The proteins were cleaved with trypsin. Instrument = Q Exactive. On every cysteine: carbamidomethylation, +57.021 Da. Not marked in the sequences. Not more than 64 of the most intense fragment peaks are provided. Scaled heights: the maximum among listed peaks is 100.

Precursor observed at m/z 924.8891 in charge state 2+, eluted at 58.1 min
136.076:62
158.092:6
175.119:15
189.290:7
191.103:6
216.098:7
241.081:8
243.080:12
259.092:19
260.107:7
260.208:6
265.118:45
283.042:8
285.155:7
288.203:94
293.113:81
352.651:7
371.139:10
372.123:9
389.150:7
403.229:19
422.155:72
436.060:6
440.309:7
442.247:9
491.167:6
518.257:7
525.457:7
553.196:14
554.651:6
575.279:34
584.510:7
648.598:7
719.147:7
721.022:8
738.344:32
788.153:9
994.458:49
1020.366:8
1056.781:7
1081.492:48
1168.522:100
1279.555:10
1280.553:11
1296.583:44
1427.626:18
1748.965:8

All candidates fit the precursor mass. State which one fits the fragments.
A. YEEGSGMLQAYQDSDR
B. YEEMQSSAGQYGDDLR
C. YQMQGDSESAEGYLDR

YEEMQSSAGQYGDDLR, labeled B. The counts of b and y ions that match are 4 for A, 14 for B and 2 for C.

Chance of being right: 0.99
Marked peaks: 175.119: y1 | 288.203: y2 | 403.229: y3 | 518.257: y4 | 575.279: y5 | 738.344: y6 | 994.458: y9 | 1081.492: y10 | 1168.522: y11 | 1296.583: y12 | 1427.626: y13 | 293.113: b2 | 422.155: b3 | 553.196: b4 | 158.092: y1-NH3 | 1279.555: y12-NH3 | 265.118: a2 | 216.098: int QS | 241.081: int EE-H2O | 259.092: int EE | 260.107: int MQ | 371.139: int EMQ-H2O | 389.150: int EMQ | 136.076: Imm-Y | 1280.553: y12-NH3 isotope